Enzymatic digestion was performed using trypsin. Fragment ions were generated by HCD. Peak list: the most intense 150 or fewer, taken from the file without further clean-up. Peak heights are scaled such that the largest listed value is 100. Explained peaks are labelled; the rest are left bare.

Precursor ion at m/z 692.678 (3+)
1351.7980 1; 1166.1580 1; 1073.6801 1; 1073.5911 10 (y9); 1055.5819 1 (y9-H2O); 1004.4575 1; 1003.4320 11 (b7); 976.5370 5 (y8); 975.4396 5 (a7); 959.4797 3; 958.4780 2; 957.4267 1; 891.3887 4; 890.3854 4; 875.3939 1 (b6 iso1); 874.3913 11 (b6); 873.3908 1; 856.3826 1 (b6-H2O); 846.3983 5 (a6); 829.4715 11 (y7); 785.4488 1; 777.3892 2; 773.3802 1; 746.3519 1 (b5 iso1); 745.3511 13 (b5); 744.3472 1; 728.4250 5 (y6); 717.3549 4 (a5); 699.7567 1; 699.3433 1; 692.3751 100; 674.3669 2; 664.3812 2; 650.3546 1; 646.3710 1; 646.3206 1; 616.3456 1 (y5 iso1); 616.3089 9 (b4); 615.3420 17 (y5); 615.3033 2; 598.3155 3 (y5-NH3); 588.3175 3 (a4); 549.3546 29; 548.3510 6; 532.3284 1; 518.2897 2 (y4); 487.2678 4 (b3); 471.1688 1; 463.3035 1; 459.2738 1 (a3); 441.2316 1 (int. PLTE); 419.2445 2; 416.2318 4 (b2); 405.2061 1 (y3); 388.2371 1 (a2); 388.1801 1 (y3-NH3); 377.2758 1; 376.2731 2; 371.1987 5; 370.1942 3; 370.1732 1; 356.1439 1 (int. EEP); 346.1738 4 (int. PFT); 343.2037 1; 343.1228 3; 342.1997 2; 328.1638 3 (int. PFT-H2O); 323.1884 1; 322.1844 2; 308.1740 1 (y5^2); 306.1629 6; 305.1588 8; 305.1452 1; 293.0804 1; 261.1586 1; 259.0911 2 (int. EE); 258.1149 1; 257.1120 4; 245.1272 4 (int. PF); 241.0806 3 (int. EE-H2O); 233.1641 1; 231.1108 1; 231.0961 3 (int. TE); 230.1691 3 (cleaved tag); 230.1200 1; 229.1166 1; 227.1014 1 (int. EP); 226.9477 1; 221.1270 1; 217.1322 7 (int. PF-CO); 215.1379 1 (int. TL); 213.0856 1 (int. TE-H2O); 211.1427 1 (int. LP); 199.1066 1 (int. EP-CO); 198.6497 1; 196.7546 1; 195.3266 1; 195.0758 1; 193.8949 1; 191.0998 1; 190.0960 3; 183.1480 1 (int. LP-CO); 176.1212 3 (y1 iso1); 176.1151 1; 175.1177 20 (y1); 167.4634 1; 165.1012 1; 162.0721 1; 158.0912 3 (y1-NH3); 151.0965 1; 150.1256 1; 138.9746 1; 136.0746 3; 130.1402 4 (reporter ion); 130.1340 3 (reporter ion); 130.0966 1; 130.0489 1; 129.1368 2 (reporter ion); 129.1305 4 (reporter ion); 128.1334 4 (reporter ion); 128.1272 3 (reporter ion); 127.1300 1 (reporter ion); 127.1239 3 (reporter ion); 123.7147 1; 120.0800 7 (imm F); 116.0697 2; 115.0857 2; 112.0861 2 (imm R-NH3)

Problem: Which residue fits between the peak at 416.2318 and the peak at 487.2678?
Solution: The residue matching the gap of 71.0360 is alanine (A), residue mass 71.0371.

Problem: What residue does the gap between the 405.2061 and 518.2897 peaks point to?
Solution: A residue mass of 113.0841, that of leucine or isoleucine (L/I), matches the observed gap of 113.0836.

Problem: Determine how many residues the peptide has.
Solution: Number of residues: 16.

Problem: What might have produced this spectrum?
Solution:
1) [TMT6plex]-GEAEEEEPFTLPLTER: 0.99

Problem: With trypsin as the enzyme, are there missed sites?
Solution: Zero.

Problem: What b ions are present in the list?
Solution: b2, b3, b4, b5, b6 and b7.